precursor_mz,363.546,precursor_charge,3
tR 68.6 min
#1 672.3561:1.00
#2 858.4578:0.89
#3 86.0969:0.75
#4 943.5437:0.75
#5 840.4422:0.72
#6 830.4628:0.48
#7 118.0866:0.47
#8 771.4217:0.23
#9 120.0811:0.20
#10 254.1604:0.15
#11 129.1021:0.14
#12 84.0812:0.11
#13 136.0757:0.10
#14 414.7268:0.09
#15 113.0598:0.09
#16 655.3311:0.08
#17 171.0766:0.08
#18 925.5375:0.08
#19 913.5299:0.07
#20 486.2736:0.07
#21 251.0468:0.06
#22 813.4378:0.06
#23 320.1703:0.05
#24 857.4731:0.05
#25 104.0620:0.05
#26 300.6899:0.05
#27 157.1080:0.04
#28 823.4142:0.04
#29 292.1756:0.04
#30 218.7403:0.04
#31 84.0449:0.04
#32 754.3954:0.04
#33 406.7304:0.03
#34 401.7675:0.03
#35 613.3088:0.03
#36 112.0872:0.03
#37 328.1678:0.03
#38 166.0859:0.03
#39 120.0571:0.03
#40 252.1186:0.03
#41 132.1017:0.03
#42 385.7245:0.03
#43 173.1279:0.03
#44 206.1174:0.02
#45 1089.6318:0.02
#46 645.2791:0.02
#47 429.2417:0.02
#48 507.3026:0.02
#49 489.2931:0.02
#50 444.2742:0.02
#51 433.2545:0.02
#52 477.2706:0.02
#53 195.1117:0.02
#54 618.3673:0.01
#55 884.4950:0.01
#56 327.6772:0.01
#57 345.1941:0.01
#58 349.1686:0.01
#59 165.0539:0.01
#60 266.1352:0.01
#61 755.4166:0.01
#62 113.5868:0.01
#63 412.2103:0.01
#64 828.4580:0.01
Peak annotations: 86.10: immonium L/I | 112.09: immonium R-NH3 | 118.09: y1 | 120.08: immonium F | 254.16: b2 | 327.68: b5-H2O^2 | 328.17: b5-NH3^2 | 477.27: b8-H2O^2 | 486.27: b8^2 | 655.33: b5-NH3 | 672.36: b5 | 754.40: b6-NH3 | 771.42: b6 | 830.46: a7 | 840.44: b7-H2O | 858.46: b7
Ranking:
#1 RPRFDVSLV - near certain, 98%
Molecular formula: C49H81N15O13; Calculated monoisotopic mass: 1087.6138 Da; Cleavages seen: 5 of 8; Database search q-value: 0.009; Source protein: Transcription factor E2F6 (E2F6, O75461); Protein positions: 61-69; Measured neutral mass: 1087.616 Da; Order not fixed by the main ion series: R1-P2, R3-D5

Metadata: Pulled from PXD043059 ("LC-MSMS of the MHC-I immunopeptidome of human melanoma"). Sample organism: Homo sapiens. Conditions of this sample: extract: MHC class I immunoprecipitated peptides. The experiment did not involve protease digestion of the sample. MS/MS acquired on orbitrap.